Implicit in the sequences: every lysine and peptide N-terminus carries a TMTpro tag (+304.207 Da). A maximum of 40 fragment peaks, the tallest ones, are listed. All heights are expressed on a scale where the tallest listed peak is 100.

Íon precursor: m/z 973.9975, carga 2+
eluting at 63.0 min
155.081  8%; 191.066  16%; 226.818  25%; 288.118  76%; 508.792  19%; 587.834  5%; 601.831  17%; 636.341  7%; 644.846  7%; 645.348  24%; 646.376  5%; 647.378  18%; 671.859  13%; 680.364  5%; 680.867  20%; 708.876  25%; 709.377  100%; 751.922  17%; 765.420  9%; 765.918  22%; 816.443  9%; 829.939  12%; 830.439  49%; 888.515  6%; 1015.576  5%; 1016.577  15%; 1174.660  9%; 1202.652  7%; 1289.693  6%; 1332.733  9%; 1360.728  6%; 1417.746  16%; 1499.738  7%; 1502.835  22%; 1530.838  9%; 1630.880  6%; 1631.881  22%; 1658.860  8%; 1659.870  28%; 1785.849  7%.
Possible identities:
  RADQIQWSAGIEPGD - 0.99
Elemental formula: C78[13C]7H132N22[15N]2O28; Calculated mass: 1945.9818 Da; Precursor mass error: -0.7 ppm; Backbone bonds with an ion: 10 of 14; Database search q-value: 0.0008; Observed mass: 1945.980 Da; Stretches of unproven order: R1-D3, Q4-I5, G14-D15
Assignments: 191.066 y2 | 288.118 y3 | 647.378 b3 | 888.515 b5 | 1016.577 b6 | 1202.652 b7 | 601.831 b7^2 | 1289.693 b8 | 645.348 b8^2 | 1360.728 b9 | 680.867 b9^2 | 1417.746 b10 | 709.377 b10^2 | 1530.838 b11 | 765.918 b11^2 | 1659.870 b12 | 830.439 b12^2 | 636.341 b8-H2O^2 | 671.859 b9-H2O^2 | 1174.660 a7 | 1332.733 a9 | 1502.835 a11 | 1631.881 a12 | 155.081 int(PG)

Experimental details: Cleavage enzyme: trypsin. These spectra were measured on Orbitrap Fusion Lumos.